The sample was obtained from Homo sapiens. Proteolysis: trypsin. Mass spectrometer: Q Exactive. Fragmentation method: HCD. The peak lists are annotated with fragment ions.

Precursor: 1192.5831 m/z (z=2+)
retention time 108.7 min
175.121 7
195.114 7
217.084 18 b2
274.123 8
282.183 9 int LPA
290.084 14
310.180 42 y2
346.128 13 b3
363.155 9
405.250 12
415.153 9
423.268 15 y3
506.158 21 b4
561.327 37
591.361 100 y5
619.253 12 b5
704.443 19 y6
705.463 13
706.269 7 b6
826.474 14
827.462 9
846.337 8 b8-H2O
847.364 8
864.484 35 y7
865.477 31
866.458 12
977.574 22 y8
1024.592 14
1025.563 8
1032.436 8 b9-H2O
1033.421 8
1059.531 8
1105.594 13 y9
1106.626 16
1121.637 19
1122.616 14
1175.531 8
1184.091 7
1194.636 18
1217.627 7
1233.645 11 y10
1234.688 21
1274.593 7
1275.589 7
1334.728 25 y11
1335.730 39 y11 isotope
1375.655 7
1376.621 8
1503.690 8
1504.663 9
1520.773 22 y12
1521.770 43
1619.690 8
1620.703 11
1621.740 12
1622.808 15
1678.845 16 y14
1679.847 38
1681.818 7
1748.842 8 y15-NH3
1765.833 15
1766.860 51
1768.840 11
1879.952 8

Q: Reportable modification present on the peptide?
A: Yes, the following: carbamidomethylation on C4 and carbamidomethylation on C14.

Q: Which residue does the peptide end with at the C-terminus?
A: Residue: lysine (K).

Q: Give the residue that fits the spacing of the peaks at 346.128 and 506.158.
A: A difference of 160.030 is observed; it matches cysteine (C) with carbamidomethylation, residue mass 160.031.

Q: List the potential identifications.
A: SEEC[Carbamidomethyl]LSGTWTQQIC[Carbamidomethyl]LPAIYK (prob. 99%)

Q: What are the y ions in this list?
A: y2, y3, y5, y6, y7, y8, y9, y10, y11, y12 and y14.

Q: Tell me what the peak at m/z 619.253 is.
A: At m/z 619.253: b5, corresponding to the first 5 residues (SEECL), charge 1+.

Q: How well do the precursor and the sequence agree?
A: Expected m/z 1192.5667; deviation +13.8 ppm.